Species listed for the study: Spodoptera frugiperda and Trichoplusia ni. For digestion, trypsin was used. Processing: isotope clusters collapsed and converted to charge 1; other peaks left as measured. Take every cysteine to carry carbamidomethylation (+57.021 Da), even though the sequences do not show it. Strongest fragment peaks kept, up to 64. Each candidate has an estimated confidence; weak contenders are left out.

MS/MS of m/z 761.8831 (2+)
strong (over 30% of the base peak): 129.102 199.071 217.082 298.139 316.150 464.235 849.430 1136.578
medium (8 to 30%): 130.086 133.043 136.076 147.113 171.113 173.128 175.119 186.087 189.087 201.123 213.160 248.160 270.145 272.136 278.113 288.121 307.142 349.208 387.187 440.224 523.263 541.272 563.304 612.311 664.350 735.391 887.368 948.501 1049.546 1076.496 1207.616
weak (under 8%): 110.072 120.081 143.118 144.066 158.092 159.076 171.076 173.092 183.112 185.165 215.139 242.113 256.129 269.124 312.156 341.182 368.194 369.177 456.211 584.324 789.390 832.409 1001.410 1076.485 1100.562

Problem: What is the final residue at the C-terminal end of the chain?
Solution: Lysine, written K.

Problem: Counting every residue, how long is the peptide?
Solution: Length: 15 residues.

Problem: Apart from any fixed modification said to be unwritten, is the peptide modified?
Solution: No, nothing to report.

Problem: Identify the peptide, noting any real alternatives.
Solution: DTVASTVNATVDTTK
Estimated probability: 99%
Other candidates: -

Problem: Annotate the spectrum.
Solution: b3-H2O 298.139; b2 217.082; b3 316.150; y8 849.430; b2-H2O 199.071; y11 1136.578; y1-H2O 129.102; y4 464.235; y12 1207.616; a2 189.087; y6 664.350; b4 387.187; y9 948.501; y3 349.208; y10 1049.546; y5 563.304; y7 735.391; y1 147.113; TV internal 201.123; TV-CO internal 173.128; y2 248.160; NA internal 186.087; VA internal 171.113; y1-NH3 130.086; VA-CO internal 143.118; NA-CO internal 158.092; b4-H2O 369.177; y7++ 368.194; b5-H2O 456.211; AT internal 173.092; y8-NH3 832.409; TV-H2O internal 183.112; AS internal 159.076

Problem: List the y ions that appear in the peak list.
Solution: y1, y2, y3, y4, y5, y6, y7, y8, y9, y10, y11 and y12.

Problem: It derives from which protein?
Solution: SFRICE_000701 (SFRICE_000701, A0A2H1VSN4, Spodoptera frugiperda), residues 183 to 197; number of other genes with the same peptide: 1.

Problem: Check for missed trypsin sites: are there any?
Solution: The peptide contains none.